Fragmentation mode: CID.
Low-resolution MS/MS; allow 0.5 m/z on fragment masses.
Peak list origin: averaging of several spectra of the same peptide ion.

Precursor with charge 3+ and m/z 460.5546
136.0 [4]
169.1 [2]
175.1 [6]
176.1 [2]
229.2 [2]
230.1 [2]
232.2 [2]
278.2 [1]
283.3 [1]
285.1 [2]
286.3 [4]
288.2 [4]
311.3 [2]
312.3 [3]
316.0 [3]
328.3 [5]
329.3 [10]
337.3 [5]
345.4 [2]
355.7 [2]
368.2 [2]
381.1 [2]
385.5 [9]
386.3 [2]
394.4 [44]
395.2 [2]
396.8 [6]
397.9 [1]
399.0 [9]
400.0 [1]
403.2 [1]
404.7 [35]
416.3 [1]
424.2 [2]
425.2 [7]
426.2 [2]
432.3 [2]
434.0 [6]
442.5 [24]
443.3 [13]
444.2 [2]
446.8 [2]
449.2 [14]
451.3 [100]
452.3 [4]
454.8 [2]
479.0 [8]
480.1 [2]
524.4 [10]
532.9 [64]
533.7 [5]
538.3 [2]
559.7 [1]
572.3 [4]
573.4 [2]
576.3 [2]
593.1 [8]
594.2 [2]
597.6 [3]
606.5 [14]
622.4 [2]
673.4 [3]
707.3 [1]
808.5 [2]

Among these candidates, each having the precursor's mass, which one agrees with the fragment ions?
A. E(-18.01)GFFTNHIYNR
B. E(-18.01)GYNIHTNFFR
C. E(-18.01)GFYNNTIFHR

E(-18.01)GFYNNTIFHR, labeled C. b and y ions matched to peaks: 7 for A, 6 for B and 17 for C.

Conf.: confident
Explained peaks: 451.3 y7++, 532.9 y8++, 394.4 y6++, 404.7 b7++ or y9+++, 442.5 y7-H2O++ or y7-NH3++, 606.5 y9++, 385.5 y6-H2O++ or y6-NH3++, 593.1 b5, 479.0 b4, 175.1 y1, 337.3 y5++, 136.0 imm(Y), 572.3 y4, 316.0 b3, 673.4 y5, 312.3 y2, 230.1 y3++, 594.2 b5 iso1, 480.1 b4 iso1